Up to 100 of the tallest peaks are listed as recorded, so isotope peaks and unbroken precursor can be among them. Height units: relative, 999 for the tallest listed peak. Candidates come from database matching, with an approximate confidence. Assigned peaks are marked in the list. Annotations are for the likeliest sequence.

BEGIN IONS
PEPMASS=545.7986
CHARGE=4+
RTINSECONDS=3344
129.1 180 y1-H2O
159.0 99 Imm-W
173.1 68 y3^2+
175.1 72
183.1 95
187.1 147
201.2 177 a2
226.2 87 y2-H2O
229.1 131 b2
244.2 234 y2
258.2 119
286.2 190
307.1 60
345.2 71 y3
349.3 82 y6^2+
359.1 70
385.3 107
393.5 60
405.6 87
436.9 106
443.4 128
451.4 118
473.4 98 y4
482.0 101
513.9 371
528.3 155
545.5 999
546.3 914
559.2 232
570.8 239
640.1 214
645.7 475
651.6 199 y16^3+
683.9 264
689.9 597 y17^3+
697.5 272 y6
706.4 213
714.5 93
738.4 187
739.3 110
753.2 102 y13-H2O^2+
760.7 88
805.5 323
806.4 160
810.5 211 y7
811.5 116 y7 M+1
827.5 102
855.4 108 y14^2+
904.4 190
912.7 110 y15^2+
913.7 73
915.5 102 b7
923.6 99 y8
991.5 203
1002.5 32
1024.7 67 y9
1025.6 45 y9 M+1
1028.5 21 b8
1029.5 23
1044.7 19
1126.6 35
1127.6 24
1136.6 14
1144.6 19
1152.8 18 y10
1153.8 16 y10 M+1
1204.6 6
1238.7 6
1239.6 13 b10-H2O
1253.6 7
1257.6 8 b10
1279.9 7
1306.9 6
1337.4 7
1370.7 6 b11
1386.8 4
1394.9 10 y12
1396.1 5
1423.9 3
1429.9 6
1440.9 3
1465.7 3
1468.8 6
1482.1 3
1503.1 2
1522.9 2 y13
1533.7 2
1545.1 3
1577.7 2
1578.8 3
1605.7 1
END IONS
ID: LDQDWKEIQTLLSHKTPK - almost certain
Mods: none | Molecular formula: C98H158N26O30 | Error: +0.7 ppm | Explained intensity: 31% | Backbone bonds with an ion: 15 of 17 | Protein: Nucleolar protein 14 (NOP14, P78316) | Residues: 221-238 | Protein's organism: Homo sapiens | Order not shown by the fragments: S13-H14, P17-K18

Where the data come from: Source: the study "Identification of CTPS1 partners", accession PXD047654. organism=Homo sapiens. Sample details: strain: HEK293T; material: cells; extract: GFP-Trap immunoprecipitate, on-bead tryptic digest. The digesting enzyme was trypsin. Tandem mass spectra were obtained on Orbitrap Fusion by means of HCD fragmentation. The fragment scans are low resolution (about ±0.5 m/z).